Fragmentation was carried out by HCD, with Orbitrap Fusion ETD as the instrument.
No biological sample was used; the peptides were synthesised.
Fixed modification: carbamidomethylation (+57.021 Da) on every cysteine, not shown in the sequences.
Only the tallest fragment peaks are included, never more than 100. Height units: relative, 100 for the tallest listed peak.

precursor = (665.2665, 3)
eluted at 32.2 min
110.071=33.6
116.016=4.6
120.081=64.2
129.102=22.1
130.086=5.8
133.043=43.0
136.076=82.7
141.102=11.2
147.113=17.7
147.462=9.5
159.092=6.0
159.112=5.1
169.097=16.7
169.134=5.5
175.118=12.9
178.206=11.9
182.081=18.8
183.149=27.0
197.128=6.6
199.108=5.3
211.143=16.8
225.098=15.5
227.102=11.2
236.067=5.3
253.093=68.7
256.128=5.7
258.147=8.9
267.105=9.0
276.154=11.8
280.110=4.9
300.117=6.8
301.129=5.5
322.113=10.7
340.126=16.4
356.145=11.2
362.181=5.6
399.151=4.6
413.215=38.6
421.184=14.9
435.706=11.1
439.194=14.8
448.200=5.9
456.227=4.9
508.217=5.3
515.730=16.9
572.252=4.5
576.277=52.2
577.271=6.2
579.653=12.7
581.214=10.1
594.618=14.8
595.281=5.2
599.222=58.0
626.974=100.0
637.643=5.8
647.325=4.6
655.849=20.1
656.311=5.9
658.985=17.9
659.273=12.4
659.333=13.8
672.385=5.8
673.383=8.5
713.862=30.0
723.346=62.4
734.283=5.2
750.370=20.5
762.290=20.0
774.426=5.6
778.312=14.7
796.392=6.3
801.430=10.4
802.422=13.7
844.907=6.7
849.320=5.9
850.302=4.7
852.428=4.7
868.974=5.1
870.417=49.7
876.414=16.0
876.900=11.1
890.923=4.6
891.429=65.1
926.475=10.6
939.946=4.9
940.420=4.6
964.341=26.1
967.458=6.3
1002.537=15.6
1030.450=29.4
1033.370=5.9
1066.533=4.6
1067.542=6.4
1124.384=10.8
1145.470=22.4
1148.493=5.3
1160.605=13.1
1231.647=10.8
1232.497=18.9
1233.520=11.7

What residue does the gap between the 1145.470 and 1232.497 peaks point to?
Taking the difference yields 87.027, in agreement with serine (S), residue mass 87.032.

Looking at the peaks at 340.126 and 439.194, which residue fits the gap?
Observed difference: 99.068. Matching residue: valine (V). Residue mass: 99.068.

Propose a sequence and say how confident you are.
DHSVCYSDCFFYHEK
Estimated confidence: near certain

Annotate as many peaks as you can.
{"Imm-H": 110.071, "Imm-F": 120.081, "y1-H2O": 129.102, "y1-NH3": 130.086, "Imm-C(cam)": 133.043, "Imm-Y": 136.076, "y1": 147.113, "a2": 225.098, "b2": 253.093, "y2-H2O": 258.147, "HE internal": 267.105, "y2": 276.154, "b5++": 300.117, "YH internal": 301.129, "b3-H2O": 322.113, "b3": 340.126, "y5++": 362.181, "y3": 413.215, "b4-H2O": 421.184, "y6++": 435.706, "b4": 439.194, "FYH internal": 448.200, "y7++": 515.730, "y4": 576.277, "y4 iso1": 577.271, "b5-H2O": 581.214, "b5": 599.222, "parent-H2O+++": 659.273, "y5": 723.346, "a6": 734.283, "b6": 762.290, "y11++": 778.312, "b7": 849.320, "y6": 870.417, "b8": 964.341, "y7": 1030.450, "b9": 1124.384, "y8": 1145.470, "y9": 1232.497, "y9 iso1": 1233.520}

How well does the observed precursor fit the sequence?
Calculated m/z: 665.2663; error: +0.3 ppm.

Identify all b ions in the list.
b2, b3, b4, b5, b6, b7, b8 and b9.

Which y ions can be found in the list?
y1, y2, y3, y4, y5, y6, y7, y8, y9 and y11.

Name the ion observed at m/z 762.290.
For m/z 762.290, the assignment is b6: the first 6 residues (DHSVCY), charge 1+.